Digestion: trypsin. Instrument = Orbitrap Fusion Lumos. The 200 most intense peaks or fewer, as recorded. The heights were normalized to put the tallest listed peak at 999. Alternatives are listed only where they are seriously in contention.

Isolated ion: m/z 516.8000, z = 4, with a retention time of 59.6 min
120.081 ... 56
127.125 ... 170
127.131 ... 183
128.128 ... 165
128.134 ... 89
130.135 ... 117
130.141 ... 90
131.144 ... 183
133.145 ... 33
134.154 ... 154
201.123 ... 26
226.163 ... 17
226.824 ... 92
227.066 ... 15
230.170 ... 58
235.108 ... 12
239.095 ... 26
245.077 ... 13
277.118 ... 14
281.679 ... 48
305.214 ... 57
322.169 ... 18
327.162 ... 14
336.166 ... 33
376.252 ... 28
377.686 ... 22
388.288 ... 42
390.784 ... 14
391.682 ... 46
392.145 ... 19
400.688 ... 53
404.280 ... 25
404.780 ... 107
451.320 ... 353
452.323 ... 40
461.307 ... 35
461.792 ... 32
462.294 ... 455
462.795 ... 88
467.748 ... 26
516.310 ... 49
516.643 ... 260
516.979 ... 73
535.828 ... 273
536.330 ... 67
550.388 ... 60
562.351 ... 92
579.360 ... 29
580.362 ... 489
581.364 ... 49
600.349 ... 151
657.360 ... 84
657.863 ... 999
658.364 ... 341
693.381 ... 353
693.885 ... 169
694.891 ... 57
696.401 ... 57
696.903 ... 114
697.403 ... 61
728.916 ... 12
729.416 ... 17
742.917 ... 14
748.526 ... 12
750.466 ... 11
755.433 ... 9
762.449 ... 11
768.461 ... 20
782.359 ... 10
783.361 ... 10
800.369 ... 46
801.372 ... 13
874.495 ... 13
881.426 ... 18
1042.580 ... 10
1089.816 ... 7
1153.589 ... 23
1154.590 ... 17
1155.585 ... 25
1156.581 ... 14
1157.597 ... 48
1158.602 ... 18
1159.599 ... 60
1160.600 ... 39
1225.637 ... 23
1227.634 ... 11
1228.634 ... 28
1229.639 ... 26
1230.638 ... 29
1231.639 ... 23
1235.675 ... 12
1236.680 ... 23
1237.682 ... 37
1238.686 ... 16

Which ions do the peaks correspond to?
451.32: y1 +K(tmtpro)
226.16: y1^2
580.36: y2 +E
750.47: y4 +AV
376.25: b1 +(tmtpro)-A
404.78: b2^2 +K(tmtpro)
462.29: b3^2 +D
535.83: b4^2 +F
600.35: b5^2 +E
657.86: b6^2 +D
693.38: b7^2 +A
742.92: b8^2 +V
562.35: y2-H2O
281.68: y2-H2O^2
227.07: ED-H2O internal
245.08: ED internal
277.12: FE internal
392.15: DFE internal
120.08: immonium F
305.21: tag ion
127.13: tag reporter
127.13: tag reporter
128.13: tag reporter
128.13: tag reporter
130.14: tag reporter
130.14: tag reporter
131.14: tag reporter
133.15: tag reporter
134.15: tag reporter
452.32: y1 13C
462.80: b3^2 13C
536.33: b4^2 13C
581.36: y2 13C
658.36: b6^2 13C
693.89: b7^2 13C

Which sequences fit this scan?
{"(tmtpro)-AK(tmtpro)DFEDAVEK(tmtpro)": 0.99}

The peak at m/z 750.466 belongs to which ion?
It is y4 at m/z 750.466: the last 4 residues (AVEK), charge 1+.

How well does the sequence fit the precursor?
Error in ppm: -0.6 (calculated m/z 516.8003).

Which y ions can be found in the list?
y1, y2 and y4.

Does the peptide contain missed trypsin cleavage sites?
After K2; 1 in total.